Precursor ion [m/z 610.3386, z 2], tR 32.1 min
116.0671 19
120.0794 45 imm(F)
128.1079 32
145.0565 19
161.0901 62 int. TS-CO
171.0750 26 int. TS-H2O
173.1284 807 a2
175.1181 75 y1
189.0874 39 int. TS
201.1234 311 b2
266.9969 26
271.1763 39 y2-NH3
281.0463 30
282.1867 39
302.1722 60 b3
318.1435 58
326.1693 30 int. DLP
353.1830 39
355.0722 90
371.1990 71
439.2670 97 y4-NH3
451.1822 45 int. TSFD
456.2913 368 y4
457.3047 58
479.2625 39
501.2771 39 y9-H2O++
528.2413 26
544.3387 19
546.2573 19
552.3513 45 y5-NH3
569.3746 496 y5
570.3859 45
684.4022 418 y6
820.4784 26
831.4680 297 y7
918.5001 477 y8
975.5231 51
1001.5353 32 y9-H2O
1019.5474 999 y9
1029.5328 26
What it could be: {"TVTSFDLPALR": "99%"}
Modifications: none
Monoisotopic mass: 1218.6608 Da
Explained intensity: 87%
Bond coverage: 7 of 10

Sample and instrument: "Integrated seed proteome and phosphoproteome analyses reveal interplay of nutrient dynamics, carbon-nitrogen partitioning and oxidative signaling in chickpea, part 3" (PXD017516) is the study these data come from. The specimen is from Cicer arietinum. Phosphoproteome study of chickpea seeds across three sequential developmental phases (nutrient synthesis, accumulation and utilization), spanning the photoheterotrophic developing seed to mature and germinating seeds. TiO2-enriched phosphopeptides from each phase were analysed in triplicate. Experimental condition: material: seed; extract: TiO2 phosphopeptide enrichment. Digested with trypsin. Mass spectrometer used: TripleTOF 6600.